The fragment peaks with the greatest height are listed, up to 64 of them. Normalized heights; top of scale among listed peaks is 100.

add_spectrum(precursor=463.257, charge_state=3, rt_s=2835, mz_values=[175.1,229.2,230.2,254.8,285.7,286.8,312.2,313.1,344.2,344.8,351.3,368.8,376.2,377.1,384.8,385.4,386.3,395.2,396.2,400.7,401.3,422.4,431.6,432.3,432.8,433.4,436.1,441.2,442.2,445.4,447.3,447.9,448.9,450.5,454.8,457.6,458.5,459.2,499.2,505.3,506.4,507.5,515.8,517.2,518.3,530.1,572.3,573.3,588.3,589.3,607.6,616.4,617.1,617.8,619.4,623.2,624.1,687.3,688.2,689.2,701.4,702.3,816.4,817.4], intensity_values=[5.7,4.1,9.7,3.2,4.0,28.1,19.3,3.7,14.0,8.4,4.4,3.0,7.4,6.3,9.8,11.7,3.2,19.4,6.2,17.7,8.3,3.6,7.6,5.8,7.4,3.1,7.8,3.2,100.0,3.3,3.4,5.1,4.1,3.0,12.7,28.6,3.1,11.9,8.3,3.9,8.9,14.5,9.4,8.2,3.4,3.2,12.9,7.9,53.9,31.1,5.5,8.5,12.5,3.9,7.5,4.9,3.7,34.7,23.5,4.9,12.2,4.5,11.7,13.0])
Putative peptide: [TMT6plex]-LSSAIDLM[Oxidation]HR (near certain, 99%)
Modified residues: a TMT 6/10/11-plex tag on the N-terminus and oxidation on M8; Formula: C56[13C]4H103N16[15N]O18S; Intensity explained: 54%; Backbone bonds with an ion: 7 of 9
Annotation: 175.1 = y1 | 312.2 = y2 | 459.2 = y3 | 572.3 = y4 | 286.8 = y4^2 | 687.3 = y5 | 344.2 = y5^2 | 400.7 = y6^2 | 517.2 = b3 | 588.3 = b4 | 701.4 = b5 | 351.3 = b5^2 | 816.4 = b6 | 441.2 = y3-H2O | 442.2 = y3-NH3 | 499.2 = b3-H2O | 230.2 = y3^2 or y5^3 | 457.6 = precursor-H2O^3 | 518.3 = b3 iso1 | 702.3 = b5 iso1

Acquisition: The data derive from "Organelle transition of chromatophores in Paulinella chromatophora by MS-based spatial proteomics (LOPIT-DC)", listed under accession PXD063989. The sample under study is from Paulinella chromatophora. Spatial proteomics (LOPIT-DC) of the amoeba Paulinella chromatophora to map protein localisation, including the recently acquired photosynthetic chromatophore organelle. Four independent cultures were lysed and fractionated by differential ultracentrifugation into 10 fractions plus whole cell lysate, which were TMT-labelled and pooled per replicate. Recorded for this sample: material: cells; channels: 10 differential centrifugation fractions plus whole cell lysate. The protease here was trypsin. Spectra from Orbitrap Fusion Lumos, fragmentation method CID. MS2 resolution: low (0.5 m/z tolerance).